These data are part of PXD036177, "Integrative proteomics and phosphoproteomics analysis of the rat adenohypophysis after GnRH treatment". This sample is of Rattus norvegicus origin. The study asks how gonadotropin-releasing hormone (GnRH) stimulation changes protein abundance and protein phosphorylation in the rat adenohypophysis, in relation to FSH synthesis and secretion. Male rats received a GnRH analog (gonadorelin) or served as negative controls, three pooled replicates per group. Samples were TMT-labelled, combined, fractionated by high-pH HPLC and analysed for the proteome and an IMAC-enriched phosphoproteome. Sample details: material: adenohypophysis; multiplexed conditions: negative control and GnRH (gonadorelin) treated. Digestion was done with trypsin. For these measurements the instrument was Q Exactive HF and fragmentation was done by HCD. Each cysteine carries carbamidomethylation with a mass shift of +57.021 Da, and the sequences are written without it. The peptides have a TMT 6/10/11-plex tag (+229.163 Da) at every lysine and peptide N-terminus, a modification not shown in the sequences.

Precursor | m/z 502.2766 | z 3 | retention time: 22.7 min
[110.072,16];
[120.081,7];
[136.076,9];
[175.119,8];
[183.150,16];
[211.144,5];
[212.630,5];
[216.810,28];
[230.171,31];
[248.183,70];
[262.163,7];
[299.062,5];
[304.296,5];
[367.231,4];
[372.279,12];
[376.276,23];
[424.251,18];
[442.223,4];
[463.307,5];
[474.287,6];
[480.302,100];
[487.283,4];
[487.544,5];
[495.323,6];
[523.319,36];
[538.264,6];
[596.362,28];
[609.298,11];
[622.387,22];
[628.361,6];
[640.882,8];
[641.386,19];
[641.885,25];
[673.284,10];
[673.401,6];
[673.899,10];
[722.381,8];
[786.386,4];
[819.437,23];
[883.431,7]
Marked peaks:
110.072,imm(H)
136.076,imm(Y)
175.119,y1
212.630,b2 2+
230.171,cleaved tag
262.163,b3 2+
367.231,b1
424.251,b2
442.223,y7 2+
495.323,a3
523.319,b3
622.387,b4
786.386,y6
883.431,y7
Proposed peptides:
1. HGVVPLATYM(+31.99)R, fairly confident, 90%
Formula: C64[13C]4H110N17[15N]O18S
Bonds covered: 6 of 10
Measured neutral mass: 1503.808 Da